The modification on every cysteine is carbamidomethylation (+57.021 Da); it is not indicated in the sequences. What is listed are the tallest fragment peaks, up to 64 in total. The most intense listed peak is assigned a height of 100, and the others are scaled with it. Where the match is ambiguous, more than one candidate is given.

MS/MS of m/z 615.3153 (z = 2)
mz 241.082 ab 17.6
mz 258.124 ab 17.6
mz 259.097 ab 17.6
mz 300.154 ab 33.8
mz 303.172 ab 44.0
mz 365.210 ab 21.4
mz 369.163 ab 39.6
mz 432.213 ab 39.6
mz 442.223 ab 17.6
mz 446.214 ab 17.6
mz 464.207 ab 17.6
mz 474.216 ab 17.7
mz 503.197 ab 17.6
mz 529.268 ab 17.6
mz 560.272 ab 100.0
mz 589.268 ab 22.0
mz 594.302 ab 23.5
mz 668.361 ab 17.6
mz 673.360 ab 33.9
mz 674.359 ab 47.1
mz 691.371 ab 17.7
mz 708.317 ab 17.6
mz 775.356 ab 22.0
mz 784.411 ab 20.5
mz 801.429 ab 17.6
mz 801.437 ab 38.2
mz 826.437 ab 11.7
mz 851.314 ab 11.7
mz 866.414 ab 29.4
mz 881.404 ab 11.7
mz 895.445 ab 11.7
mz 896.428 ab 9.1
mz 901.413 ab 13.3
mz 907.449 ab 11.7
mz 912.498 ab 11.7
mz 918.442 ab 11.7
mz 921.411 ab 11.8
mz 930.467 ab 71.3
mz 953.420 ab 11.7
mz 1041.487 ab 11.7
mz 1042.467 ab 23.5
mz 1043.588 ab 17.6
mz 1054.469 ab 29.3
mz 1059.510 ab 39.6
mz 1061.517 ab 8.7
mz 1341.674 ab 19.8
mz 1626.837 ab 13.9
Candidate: GLEEQLQEQR
Posterior probability: 99%
Modifications: none
Formula: C50H84N16O20
Theoretical neutral mass: 1228.6048 Da
Observed mass: 1228.616 Da
Order taken from the database: G1-L2, Q9-R10
Fragment matches: b(3) at 300.15 | y(2) at 303.17 | y(3) at 432.21 | y(4) at 560.27 | y(5) at 673.36 | y(6) at 801.43 | y(7) at 930.47 | y(8)-H2O at 1041.49 | y(8)-NH3 at 1042.47 | y(8) at 1059.51

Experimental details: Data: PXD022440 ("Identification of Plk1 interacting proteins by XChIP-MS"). The sample originates from Xenopus laevis. Protease: trypsin. Source instrument: TripleTOF 4600.